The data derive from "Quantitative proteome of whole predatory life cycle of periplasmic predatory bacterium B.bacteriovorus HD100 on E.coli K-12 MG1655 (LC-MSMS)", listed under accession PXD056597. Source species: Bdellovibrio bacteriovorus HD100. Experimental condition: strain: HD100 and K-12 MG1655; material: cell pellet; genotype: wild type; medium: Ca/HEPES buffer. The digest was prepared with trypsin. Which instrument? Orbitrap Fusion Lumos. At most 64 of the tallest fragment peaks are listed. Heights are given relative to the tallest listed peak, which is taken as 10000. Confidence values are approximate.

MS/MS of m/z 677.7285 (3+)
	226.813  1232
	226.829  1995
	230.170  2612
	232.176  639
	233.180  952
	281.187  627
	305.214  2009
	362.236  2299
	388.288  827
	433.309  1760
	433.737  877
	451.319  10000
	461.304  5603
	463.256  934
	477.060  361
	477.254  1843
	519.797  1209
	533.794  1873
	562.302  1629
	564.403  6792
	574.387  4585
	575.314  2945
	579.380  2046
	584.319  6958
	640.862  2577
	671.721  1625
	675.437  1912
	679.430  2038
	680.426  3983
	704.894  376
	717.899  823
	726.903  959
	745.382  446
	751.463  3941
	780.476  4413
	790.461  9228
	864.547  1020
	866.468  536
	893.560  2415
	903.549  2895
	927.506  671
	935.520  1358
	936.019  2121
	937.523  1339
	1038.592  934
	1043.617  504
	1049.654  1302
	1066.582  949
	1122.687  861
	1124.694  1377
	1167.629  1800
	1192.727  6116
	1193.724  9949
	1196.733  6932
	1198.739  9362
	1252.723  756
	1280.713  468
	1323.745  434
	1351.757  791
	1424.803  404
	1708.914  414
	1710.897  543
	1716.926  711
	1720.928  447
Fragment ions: y1 at 451.319; y2 at 579.380; y3 at 680.426; y4 at 751.463; y5 at 864.547; b4 at 866.468; b4++ at 433.737; b5++ at 477.254; b6 at 1066.582; b6++ at 533.794; b7 at 1167.629; b7++ at 584.319; b8 at 1280.713; b8++ at 640.862; b9 at 1351.757; b10++ at 726.903; y1-H2O at 433.309; y10-NH3 at 1424.803; b7-H2O++ at 575.314; b10-H2O++ at 717.899; a6 at 1038.592; a8 at 1252.723; precursor-H2O+++ at 671.721; whole tag at 305.214
Candidate sequences: {"[+304.2071]-REFESITIATQK[+304.2071]": "secure, 99%"}
Share of listed intensity explained: 34%; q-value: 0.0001; From protein: DUF366 domain-containing protein (Bd2230, Q6MKZ6); Protein positions: 175-186; Protein's organism: Bdellovibrio bacteriovorus
Another precursor seems to contribute: [+304.2071]-GVITDIK[+304.2071] (2+, m/z 677.43): b2 at 461.304; y2 at 564.403; b3 at 574.387; b4 at 675.437; y3 at 679.430; y4 at 780.476; b5 at 790.461; y5 at 893.560; b6 at 903.549